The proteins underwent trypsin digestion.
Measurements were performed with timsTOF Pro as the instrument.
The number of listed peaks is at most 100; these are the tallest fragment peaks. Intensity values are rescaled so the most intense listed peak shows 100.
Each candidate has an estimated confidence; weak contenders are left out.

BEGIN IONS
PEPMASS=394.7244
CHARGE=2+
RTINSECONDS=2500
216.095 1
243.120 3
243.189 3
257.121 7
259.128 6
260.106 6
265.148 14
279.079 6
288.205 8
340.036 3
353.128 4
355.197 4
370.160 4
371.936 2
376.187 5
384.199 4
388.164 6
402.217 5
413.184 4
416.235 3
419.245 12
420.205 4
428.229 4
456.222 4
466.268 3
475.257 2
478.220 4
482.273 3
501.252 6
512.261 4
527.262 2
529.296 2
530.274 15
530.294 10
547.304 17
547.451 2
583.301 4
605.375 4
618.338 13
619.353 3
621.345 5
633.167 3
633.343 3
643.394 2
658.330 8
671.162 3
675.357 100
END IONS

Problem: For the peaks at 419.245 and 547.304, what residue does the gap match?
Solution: Gap of 128.059 observed, consistent with residue mass 128.059 for glutamine (Q).

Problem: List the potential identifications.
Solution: LGAQMIR, probability 0.99

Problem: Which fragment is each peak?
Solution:
y6	675.357
y4	547.304
y4-17	530.274
y5	618.338
y3	419.245
y2	288.205
y6-17	658.330
GAQM internal	388.164
b5	501.252
QM internal	260.106
y3-17	402.217
y4-18	529.296

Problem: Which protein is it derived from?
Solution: Chaperonin GroEL (groEL, B8H163), residues 69 to 75.

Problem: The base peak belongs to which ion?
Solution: m/z 675.357 corresponds to y6, i.e. the last 6 residues (GAQMIR), charge 1+.

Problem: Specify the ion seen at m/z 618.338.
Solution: It is y5 at m/z 618.338: the last 5 residues (AQMIR), charge 1+.